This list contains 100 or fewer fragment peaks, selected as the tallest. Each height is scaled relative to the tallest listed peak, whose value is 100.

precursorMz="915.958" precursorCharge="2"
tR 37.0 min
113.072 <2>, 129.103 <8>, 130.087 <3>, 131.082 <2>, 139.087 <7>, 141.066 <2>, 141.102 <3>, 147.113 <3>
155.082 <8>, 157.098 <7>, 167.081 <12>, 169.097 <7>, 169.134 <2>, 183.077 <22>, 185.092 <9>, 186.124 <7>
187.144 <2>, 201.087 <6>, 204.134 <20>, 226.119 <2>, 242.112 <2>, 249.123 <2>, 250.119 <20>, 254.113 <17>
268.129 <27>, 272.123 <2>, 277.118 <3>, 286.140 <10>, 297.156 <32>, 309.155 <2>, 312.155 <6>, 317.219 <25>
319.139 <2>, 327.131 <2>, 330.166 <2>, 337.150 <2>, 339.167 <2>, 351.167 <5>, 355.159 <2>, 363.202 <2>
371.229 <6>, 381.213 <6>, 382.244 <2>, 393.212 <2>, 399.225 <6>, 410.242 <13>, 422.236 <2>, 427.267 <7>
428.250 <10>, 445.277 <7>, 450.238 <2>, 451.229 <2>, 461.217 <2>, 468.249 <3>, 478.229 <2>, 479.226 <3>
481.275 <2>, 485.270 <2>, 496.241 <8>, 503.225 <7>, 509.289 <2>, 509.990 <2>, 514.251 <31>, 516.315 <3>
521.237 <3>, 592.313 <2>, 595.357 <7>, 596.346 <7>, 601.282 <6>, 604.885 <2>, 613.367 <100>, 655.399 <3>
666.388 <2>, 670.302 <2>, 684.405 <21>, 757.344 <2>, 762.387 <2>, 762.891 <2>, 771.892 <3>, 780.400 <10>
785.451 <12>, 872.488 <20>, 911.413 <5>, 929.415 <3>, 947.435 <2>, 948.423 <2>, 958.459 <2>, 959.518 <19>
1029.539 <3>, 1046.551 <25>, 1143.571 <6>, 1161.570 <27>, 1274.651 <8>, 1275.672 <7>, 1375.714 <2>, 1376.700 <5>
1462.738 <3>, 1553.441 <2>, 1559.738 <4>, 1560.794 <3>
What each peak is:
147.113  y(1)
204.134  y(2)
317.219  y(3)
445.277  y(4)
516.315  y(5)
613.367  y(6)
684.405  y(7)
785.451  y(8)
872.488  y(9)
959.518  y(10)
1046.551  y(11)
1161.570  y(12)
1274.651  y(13)
1375.714  y(14)
1462.738  y(15)
780.400  y(16)^2
201.087  b(2)
272.123  b(3)
129.103  y(1)-H2O
130.087  y(1)-NH3
186.124  y(2)-H2O
427.267  y(4)-H2O
428.250  y(4)-NH3
596.346  y(6)-NH3
1143.571  y(12)-H2O
771.892  y(16)-NH3^2
183.077  b(2)-H2O
254.113  b(3)-H2O
351.167  b(4)-H2O
141.102  internal AP-CO
157.098  internal PS-CO
167.081  internal PS-H2O
169.097  internal AP
185.092  internal PS
268.129  internal PST-H2O
286.140  internal PST
297.156  internal PAQ
312.155  internal TLD-H2O
330.166  internal TLD
399.225  internal PSTL
410.242  internal PAQL
514.251  internal PSTLD
601.282  internal PSTLDS
Rank 1: [+42.0106]-SAAPSTLDSSSTAPAQLGK [almost certain]
Monoisotopic mass: 1829.9007 Da
Matched intensity: 76%
Precursor neutral mass: 1829.901 Da

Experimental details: Sample origin: Homo sapiens. For digestion, trypsin was used. Fragmentation method: HCD.